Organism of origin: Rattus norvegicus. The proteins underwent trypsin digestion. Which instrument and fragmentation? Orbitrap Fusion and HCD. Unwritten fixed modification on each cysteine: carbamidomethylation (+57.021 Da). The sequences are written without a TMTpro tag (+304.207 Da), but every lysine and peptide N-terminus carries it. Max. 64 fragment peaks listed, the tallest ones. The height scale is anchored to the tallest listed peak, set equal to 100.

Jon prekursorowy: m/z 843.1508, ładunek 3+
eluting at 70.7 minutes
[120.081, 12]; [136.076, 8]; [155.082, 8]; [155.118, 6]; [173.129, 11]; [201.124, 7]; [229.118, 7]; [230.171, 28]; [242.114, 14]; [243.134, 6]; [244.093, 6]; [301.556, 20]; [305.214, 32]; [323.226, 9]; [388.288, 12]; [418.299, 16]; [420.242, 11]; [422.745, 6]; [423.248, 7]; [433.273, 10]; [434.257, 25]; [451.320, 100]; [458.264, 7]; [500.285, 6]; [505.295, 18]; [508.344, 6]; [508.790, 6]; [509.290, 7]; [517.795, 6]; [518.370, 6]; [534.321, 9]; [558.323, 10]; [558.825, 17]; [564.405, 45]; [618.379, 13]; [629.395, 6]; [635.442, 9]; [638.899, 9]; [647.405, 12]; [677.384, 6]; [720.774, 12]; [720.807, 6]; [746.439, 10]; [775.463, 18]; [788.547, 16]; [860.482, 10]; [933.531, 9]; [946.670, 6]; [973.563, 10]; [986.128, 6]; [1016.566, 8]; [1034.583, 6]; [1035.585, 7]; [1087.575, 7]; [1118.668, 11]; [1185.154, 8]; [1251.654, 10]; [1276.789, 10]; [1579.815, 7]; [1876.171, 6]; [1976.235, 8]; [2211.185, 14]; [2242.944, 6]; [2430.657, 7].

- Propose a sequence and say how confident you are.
  EALQNIYDQSDRLLIK (almost certain, 99%)

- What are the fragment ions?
  * 136.076 = Imm-Y
* 305.214 = tag ion
* 434.257 = b1
* 451.320 = y1
* 505.295 = b2
* 564.405 = y2
* 618.379 = b3
* 638.899 = y8 2+
* 746.439 = b4
* 860.482 = b5
* 946.670 = y5
* 973.563 = b6
* 1251.654 = b8
* 1276.789 = y8

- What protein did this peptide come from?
  Dihydropyrimidinase-related protein 2 (Dpysl2, A0A8I6ANE0), residues 106 to 121.